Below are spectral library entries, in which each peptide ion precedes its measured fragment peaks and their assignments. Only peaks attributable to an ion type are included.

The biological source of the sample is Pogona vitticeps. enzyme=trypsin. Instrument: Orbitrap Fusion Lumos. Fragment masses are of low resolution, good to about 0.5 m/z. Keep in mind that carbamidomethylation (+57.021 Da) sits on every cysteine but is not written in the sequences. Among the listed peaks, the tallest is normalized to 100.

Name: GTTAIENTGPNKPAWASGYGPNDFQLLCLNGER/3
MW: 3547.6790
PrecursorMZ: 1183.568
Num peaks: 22
588.42 25 y5
748.43 73 y6
788.55 28 b8 or y13++
861.54 72 y7
974.59 68 y8
1102.65 66 y9
1141.63 23 b23-H2O++
1174.35 28 y21-H2O++
1177.62 39 precursor-H2O+++
1249.69 80 y10
1335.64 23 b14-NH3 or b26-H2O++
1352.81 44 y24++ or b14
1364.79 55 y11
1381.39 46 y25++
1431.87 34 y26++
1461.81 25 y12-NH3
1488.89 33 y27++
1575.81 79 y13
1615.84 26 y14-NH3
1632.79 100 y14
1852.86 30 y16
1939.85 32 y17
Assignment confidence: 0.99

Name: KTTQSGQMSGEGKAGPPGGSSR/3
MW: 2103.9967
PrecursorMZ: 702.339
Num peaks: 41
212.26 4 b2-H2O
329.23 16 y7++
457.30 8 y10++
459.34 5 b4
485.95 20 y11++
550.56 5 y12++
560.35 17 y6
578.89 8 y13++
603.37 4 b6
622.40 12 y14++
657.39 40 y7
660.94 10 b13++
687.72 38 y15++ or b14-H2O++
714.34 85 y8
725.09 23 b15++
731.42 10 b7
773.62 6 b16++
780.58 25 y17++
785.41 82 y9
824.06 47 y18++
844.35 5 b8-H2O
862.43 14 b8
888.14 20 y19++
913.51 10 y10
929.80 15 y20-H2O++ or y20-NH3++
938.67 75 y20++
949.59 9 b9
970.54 19 y11
980.17 14 y21-H2O++
989.21 100 y21++
1006.56 6 b10
1099.54 6 y12
1117.57 6 b11-H2O
1135.50 37 b11
1156.56 10 y13
1174.53 5 b12-H2O
1192.54 28 b12
1243.69 9 y14
1320.65 9 b13
1374.66 6 y15
1448.72 11 b15
Assignment confidence: 0.99

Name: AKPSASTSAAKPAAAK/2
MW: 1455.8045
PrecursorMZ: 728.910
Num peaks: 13
457.31 8 y5
525.42 7 b6-NH3
620.46 15 b14++ or y14-H2O++
629.51 100 y14++
646.93 13 b15-H2O++
684.61 8 y15-H2O++
814.61 6 y9
915.54 8 y10
1000.56 5 b11
1002.64 15 y11
1073.68 8 y12
1160.72 7 y13
1257.70 30 y14
Assignment confidence: 0.99

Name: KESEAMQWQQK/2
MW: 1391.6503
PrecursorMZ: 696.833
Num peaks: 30
240.25 23 b2-H2O
257.24 9 y2-H2O
258.22 22 b2
275.24 11 y2
385.32 11 y3-H2O
403.32 10 y3
474.31 6 b4
527.32 5 b5-H2O
545.35 12 b5
572.40 6 y4-NH3
589.39 27 y4
658.33 8 b6-H2O
676.33 16 b6
717.48 20 y5
776.30 5 a7
786.34 6 b7-H2O
804.43 27 b7
848.50 30 y6
902.47 7 y7-NH3
919.47 35 y7
962.45 6 a8
972.48 12 b8-H2O
990.47 28 b8
1048.52 17 y8
1100.51 15 b9-H2O
1118.51 41 b9
1135.52 100 y9
1229.54 8 b10-NH3
1246.57 28 b10
1264.57 76 y10
Assignment confidence: 0.99

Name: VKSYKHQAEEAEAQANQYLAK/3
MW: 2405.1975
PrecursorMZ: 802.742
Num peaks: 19
601.13 38 b10++ or y16+++
622.49 28 y5
636.56 65 b11++
692.13 30 b12-H2O++ or y18-H2O+++
701.15 79 b12++
736.54 89 y6 or b13++
754.54 29 b20+++
807.55 79 y7
836.15 36 b15++
893.21 49 b16++
917.59 34 y8-H2O
935.61 63 y8
957.27 48 b17++
1006.60 93 y9
1038.70 31 b18++
1071.58 35 b9
1090.30 100 y19++
1135.61 54 y10
1206.68 41 y11
Assignment confidence: 0.99

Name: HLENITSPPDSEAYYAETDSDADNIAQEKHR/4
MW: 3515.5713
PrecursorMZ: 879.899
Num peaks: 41
312.28 12 y2
440.45 11 y3
494.33 17 b4
569.43 15 y4
591.50 11 y10++
607.45 29 b5
690.49 21 b6-H2O
692.60 24 y12++
696.51 22 b13++
697.48 11 y5
708.46 23 b6
750.00 21 y13++
768.54 44 y6
777.49 60 b7-H2O
795.51 75 b7
800.71 44 y14++
856.02 23 y15-H2O++
864.91 57 y15++
891.70 20 y16-H2O++
900.76 100 y16++
908.29 84 y24+++
973.24 15 y17-H2O++
982.26 97 y17++
995.59 37 y8
1063.79 71 y18++
1099.28 42 y19++
1104.58 15 b10
1110.60 22 y9
1181.65 26 y10
1207.32 13 y21++
1264.80 17 y22++
1296.69 15 y11
1313.36 56 y23++
1320.64 12 b12
1361.89 21 y24++
1383.73 23 y12
1391.65 46 b13
1498.74 15 y13
1554.74 19 b14
1599.77 15 y14
1728.80 11 y15
Assignment confidence: 0.99